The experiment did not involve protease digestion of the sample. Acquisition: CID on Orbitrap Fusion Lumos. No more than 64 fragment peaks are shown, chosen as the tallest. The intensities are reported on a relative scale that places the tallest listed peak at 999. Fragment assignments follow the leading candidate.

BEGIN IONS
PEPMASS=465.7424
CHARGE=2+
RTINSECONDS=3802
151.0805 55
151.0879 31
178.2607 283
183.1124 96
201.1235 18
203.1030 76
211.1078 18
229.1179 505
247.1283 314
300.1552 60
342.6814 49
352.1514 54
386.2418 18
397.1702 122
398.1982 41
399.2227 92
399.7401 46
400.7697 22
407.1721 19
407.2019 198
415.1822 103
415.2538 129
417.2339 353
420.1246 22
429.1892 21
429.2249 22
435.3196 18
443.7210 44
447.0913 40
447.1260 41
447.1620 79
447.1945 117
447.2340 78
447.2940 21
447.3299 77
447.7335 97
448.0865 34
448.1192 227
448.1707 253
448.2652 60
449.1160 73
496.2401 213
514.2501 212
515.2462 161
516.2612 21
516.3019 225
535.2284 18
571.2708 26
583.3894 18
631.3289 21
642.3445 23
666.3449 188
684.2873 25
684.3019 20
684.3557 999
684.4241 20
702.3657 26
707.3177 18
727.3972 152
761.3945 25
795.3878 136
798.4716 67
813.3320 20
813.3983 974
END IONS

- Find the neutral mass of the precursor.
  929.470 Da, obtained as 2 × (m/z − 1.00728).

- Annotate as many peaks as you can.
  247.1283 y2 +EV
417.2339 y4 +GI
516.3019 y5 +V
631.3289 y6 +D
702.3657 y7 +A
229.1179 b2 +EV
300.1552 b3 +A
415.1822 b4 +D
514.2501 b5 +V
571.2708 b6 +G
684.3557 b7 +I
813.3983 b8 +E
399.2227 y4-H2O
211.1078 b2-H2O
397.1702 b4-H2O
496.2401 b5-H2O
666.3449 b7-H2O
795.3878 b8-H2O
201.1235 a2

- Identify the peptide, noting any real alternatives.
  EVADVGIEV [0.99]

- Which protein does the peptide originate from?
  Zinc finger protein 800 (ZNF800, Q2TB10), residues 601 to 609.

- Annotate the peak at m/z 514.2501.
  Peak m/z 514.2501 -> b5: the first 5 residues (EVADV), charge 1+.

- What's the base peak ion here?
  That's b7 at m/z 684.3557, in other words the first 7 residues (EVADVGI), charge 1+.